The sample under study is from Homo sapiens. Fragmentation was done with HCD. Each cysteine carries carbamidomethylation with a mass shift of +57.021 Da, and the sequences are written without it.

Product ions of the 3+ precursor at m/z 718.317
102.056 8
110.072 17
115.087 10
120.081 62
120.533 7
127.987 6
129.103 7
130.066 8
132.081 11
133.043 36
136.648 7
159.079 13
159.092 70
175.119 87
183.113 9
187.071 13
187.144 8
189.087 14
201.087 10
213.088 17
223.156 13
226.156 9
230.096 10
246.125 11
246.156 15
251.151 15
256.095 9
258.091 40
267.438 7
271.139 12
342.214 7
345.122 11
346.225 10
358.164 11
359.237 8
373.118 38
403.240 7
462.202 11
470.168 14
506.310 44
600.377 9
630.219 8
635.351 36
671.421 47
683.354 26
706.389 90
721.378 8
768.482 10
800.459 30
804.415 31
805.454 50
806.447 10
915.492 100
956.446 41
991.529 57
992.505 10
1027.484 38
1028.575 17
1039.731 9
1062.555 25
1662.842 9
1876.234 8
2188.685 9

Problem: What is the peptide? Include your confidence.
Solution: TSWSPCPDCAGEVAEFLAR
Reliability: 0.99

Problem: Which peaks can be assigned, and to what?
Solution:
imm. E 102.06
imm. F 120.08
imm. C(cam) 133.04
imm. W 159.09
y1 175.12
internal GE 187.07
b2 189.09
internal AE 201.09
internal PD 213.09
internal PC-CO 230.10
y2 246.16
internal PC 258.09
y3-NH3 342.21
internal SPC 345.12
y3 359.24
internal CPD 373.12
y7++ 403.24
b4 462.20
internal PCPD 470.17
y4 506.31
internal PDCAGE 630.22
y5 635.35
y6 706.39
y7 805.45
y9 991.53
y10 1062.56